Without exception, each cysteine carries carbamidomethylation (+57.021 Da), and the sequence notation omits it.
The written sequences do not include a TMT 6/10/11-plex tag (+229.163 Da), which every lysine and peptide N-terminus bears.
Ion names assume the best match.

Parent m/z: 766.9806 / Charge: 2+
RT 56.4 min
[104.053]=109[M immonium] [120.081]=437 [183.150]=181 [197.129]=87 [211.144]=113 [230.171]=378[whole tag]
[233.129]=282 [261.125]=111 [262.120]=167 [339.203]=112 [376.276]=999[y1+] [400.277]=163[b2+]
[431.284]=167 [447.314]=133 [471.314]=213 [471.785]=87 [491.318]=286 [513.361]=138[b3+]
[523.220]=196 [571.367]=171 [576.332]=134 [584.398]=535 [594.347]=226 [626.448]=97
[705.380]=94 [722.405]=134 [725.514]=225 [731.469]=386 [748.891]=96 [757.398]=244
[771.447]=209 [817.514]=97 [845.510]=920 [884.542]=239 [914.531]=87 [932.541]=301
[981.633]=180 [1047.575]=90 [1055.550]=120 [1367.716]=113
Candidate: GIISLLEAMK
How sure: 0.90
Elemental formula: C64[13C]8H127N13[15N]2O18S; Intensity explained: 20%; Bond coverage: 3 of 9; Measured neutral mass: 1531.947 Da; Residues the ladder does not order: G1-I2, S4-M9

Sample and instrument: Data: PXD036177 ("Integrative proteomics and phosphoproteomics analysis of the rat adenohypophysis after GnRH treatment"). The sample is from Rattus norvegicus. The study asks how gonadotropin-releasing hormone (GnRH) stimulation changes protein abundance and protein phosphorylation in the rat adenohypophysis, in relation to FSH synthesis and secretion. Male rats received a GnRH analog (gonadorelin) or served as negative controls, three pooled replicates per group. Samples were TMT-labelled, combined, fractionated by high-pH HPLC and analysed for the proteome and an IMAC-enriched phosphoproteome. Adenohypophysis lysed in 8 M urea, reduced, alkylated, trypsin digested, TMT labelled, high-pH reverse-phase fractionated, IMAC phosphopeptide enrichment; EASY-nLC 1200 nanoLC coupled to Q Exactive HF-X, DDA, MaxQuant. Conditions of this sample: material: adenohypophysis; multiplexed conditions: negative control and GnRH (gonadorelin) treated. Peptides were produced with trypsin as the protease. Fragmentation = HCD.